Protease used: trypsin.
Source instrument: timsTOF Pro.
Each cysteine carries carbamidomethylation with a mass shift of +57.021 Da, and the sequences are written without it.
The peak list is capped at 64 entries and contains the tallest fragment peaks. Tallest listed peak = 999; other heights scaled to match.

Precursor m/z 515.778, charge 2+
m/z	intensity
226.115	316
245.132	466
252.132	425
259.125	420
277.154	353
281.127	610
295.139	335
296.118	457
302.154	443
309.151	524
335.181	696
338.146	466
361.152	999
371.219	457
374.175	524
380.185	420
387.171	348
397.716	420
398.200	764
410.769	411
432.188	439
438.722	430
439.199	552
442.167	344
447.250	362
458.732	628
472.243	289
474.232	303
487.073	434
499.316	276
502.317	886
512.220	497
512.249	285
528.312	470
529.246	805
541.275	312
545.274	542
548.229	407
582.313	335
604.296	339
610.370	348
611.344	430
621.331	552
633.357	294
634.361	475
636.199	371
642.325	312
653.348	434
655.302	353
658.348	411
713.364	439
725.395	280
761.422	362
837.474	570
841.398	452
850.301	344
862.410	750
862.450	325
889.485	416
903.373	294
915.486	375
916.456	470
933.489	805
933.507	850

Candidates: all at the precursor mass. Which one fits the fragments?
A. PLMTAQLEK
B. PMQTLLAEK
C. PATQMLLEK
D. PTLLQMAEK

Choice C, PATQMLLEK. Matched fragment ions of the b and y series: 2 for A, 1 for B, 7 for C and 1 for D.

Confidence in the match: high
Peak assignments:
502.317 y4+
633.357 y5+
761.422 y6+
933.507 y8+
398.200 b4+
529.246 b5+
642.325 b6+
259.125 y2-NH3+
915.486 y8-H2O+
252.132 b3-H2O+
512.220 b5-NH3+
361.152 internal TQM
432.188 internal ATQM